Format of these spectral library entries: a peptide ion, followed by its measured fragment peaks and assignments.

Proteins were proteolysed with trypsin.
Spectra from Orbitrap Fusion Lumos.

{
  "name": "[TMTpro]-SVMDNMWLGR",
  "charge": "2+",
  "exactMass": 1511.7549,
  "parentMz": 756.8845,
  "MZ": [1357.642, 1353.623, 776.385, 1351.622, 982.464, 737.381, 851.424, 1340.619, 159.091, 653.396, 175.119, 1283.595, 392.246, 1386.639, 1121.519, 1335.603, 451.320, 582.360, 1022.449, 491.315, 1208.551, 230.170, 747.880, 759.359, 891.411, 305.214, 1281.601, 1168.544, 226.829, 659.441, 546.355, 622.351, 531.303, 232.140, 790.456, 433.275, 345.223, 662.344, 226.813, 328.198, 954.466, 432.168, 514.276, 1280.583, 1562.759, 1140.546, 395.733, 232.177, 361.117, 426.215, 760.488, 215.114, 1265.570, 1187.619, 548.371, 875.516, 1252.624, 650.413, 272.175, 874.391, 364.252, 388.288, 678.237, 391.243],
  "y": [100, 59, 57, 32, 21, 17, 15, 14, 10, 8, 8, 7, 7, 7, 7, 6, 6, 6, 6, 6, 5, 5, 5, 5, 5, 5, 4, 4, 4, 4, 4, 4, 4, 4, 4, 4, 3, 3, 3, 3, 3, 3, 3, 2, 2, 2, 2, 2, 2, 2, 2, 2, 2, 2, 2, 2, 2, 1, 1, 1, 1, 1, 1, 1],
  "ann": ["", "", "y6+", "", "b6+", "b4+", "b5+", "", "Imm-W", "", "y1+", "", "b1+", "", "y9+", "", "", "", "y8+", "b2+", "", "", "p-H2O++", "y6-NH3+", "y7+", "whole tag", "", "b7+", "", "", "", "b3+", "y4+", "y2+", "", "", "y3+", "y5+", "", "y3-NH3+", "a6+", "int. NMW", "y4-NH3+", "", "", "a7+", "", "", "int. MDN", "", "", "y2-NH3+", "", "", "", "", "", "", "", "y7-NH3+", "a1+", "", "", ""]
}
Probability: 99%

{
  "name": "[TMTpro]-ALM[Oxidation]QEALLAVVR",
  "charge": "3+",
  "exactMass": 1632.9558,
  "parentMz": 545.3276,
  "MZ": [489.335, 451.320, 226.816, 636.370, 741.495, 557.377, 645.425, 376.251, 670.457, 695.405, 444.292, 226.832, 564.403, 318.690, 517.366, 373.255, 644.422, 415.241, 574.388, 870.542, 404.282, 744.493, 572.373, 447.241, 808.490, 327.201, 258.108, 433.273, 998.602, 329.145, 305.214, 175.119, 450.319, 350.720, 745.429, 484.268, 406.728, 550.384, 762.470, 573.384, 630.447, 295.203, 257.161, 944.567, 619.373, 381.736, 382.718, 655.414, 624.864, 893.479, 321.289, 743.491, 722.417, 213.086, 759.493, 950.860, 298.211, 276.101, 224.874, 290.793],
  "y": [100, 98, 80, 68, 64, 62, 61, 46, 43, 39, 38, 36, 31, 28, 26, 20, 18, 18, 18, 17, 17, 17, 16, 16, 15, 14, 14, 14, 13, 13, 13, 12, 12, 12, 12, 12, 12, 12, 11, 10, 9, 9, 9, 9, 9, 9, 8, 8, 8, 8, 8, 8, 8, 8, 8, 7, 7, 7, 6, 6],
  "ann": ["b2+", "", "", "b3+", "y7+", "y5+", "", "b1+", "y6+", "", "y4+", "", "", "", "", "y3+", "", "", "", "y8+", "", "", "b3-CH4SO+", "", "", "", "", "", "y9+", "int. QEA", "whole tag", "y1+", "", "", "", "", "", "", "", "", "", "", "y2-NH3+", "", "", "", "", "", "", "b5+", "", "", "", "", "", "", "int. ALL", "", "", ""]
}
Probability: 99%

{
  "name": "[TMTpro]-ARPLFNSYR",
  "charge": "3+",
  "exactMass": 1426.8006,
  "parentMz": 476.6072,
  "MZ": [636.847, 363.239, 448.327, 896.460, 635.844, 362.235, 634.838, 686.323, 628.334, 515.325, 175.118, 633.839, 136.075, 545.819, 226.824, 539.255, 502.303, 531.821, 266.680, 306.693, 376.252, 799.410, 1035.533, 522.229, 725.460, 448.285, 425.213, 321.155, 879.435, 305.214, 599.824, 1106.573, 518.271, 447.325, 445.280, 1070.582, 299.062, 393.278, 223.107, 335.245, 239.094, 230.170, 935.516, 1068.576, 456.924, 338.181, 245.139, 377.234, 1099.571, 1098.568, 848.480, 907.515, 1116.595, 211.144, 1018.508, 732.429, 1114.583, 1065.557, 936.506, 221.084, 734.437, 211.118, 878.453, 901.499],
  "y": [100, 86, 74, 73, 66, 53, 38, 34, 32, 31, 29, 28, 22, 22, 21, 18, 17, 17, 12, 12, 12, 11, 11, 8, 7, 7, 7, 7, 7, 7, 6, 6, 6, 5, 5, 5, 5, 5, 5, 5, 5, 5, 4, 4, 4, 4, 4, 4, 4, 4, 3, 3, 3, 3, 3, 3, 3, 3, 3, 2, 2, 2, 2, 2],
  "ann": ["", "", "", "y7+", "", "", "", "y5+", "", "b2-NH3+", "y1+", "", "Imm-Y", "b7++", "", "y4+", "b6++", "", "b2++", "b3-NH3++", "b1+", "y6+", "y8-NH3+", "y4-NH3+", "b4-NH3+", "", "y3+", "y2-NH3+", "y7-NH3+", "whole tag", "", "", "y8-NH3++", "", "b5++", "", "", "", "", "", "", "", "", "", "", "y2+", "", "", "", "", "", "", "", "int. PL", "", "", "", "", "", "", "", "", "y7-H2O+", ""]
}
Probability: 99%